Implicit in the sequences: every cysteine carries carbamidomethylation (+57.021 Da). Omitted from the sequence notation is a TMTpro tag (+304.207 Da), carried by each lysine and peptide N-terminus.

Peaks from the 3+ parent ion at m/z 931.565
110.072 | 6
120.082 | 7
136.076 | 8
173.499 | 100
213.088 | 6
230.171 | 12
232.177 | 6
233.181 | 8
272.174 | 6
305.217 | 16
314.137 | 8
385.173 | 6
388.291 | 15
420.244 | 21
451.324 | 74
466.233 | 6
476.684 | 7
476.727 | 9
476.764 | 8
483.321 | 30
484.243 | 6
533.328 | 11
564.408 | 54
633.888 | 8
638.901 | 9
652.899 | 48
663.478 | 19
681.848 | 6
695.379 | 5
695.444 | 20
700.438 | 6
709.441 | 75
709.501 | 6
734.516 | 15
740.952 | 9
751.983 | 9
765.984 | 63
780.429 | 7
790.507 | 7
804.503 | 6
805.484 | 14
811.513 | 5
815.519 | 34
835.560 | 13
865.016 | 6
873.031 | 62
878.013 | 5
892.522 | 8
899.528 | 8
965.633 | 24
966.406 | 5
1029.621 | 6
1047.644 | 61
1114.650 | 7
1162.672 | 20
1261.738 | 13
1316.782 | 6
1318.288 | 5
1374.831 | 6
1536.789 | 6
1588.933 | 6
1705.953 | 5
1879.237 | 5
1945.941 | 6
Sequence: DIKPQNLLVDPDTAVLK at M+1
Posterior probability: 0.90
Modifications: only the fixed ones | Bond coverage: 13 of 16 | Precursor neutral mass: 2791.673 Da (M+1 peak)
Peak identities:
b(7)(2+): 709.441
y(1): 451.324
b(8)(2+): 765.984
b(10)(2+): 873.031
y(7): 1047.644
y(2): 564.408
b(6)(2+): 652.899
b(9)(2+): 815.519
b(3)(2+): 483.321
b(3): 965.633
b(1): 420.244
y(8): 1162.672
y(3): 663.478
cleaved tag: 305.217
y(4): 734.516
y(5): 835.560
y(9): 1261.738
b(2): 533.328
int(PDT): 314.137
b(15)(2+): 1114.650
int(PDTAV): 484.243
b(7)-H2O(2+): 700.438
y(10): 1374.831
int(PDTA): 385.173
int(DP): 213.088

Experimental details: Species: Mus musculus. Digestion enzyme: trypsin. Instrument: Orbitrap Fusion; fragmentation: HCD.